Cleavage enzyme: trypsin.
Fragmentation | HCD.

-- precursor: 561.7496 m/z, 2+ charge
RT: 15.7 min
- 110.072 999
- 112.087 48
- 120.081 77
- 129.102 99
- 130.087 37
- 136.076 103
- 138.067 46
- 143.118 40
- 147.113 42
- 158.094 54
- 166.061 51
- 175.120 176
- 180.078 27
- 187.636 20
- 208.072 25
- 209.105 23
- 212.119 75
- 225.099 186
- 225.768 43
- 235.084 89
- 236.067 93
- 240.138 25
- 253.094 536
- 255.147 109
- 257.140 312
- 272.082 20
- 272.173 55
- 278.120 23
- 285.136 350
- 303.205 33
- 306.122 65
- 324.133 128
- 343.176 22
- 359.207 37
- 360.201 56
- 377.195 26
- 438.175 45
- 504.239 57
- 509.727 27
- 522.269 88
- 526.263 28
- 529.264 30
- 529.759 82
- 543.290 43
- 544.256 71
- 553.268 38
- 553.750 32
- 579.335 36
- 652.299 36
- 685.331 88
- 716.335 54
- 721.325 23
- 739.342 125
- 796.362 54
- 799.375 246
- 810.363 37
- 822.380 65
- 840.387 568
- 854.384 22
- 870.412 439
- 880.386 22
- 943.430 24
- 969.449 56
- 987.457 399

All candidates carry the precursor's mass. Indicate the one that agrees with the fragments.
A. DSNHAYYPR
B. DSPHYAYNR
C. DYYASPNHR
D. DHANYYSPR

Option D, DHANYYSPR. Tally of matched b and y ions: 3 for A, 2 for B, 2 for C and 11 for D.

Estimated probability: 99%
Fragment annotation:
175.120 y1
272.173 y2
359.207 y3
522.269 y4
685.331 y5
799.375 y6
870.412 y7
504.239 y8++
253.094 b2
324.133 b3
438.175 b4
158.094 y1-NH3
255.147 y2-NH3
235.084 b2-H2O
306.122 b3-H2O
225.099 a2
209.105 int HA
110.072 imm. H
112.087 imm. R-NH3
136.076 imm. Y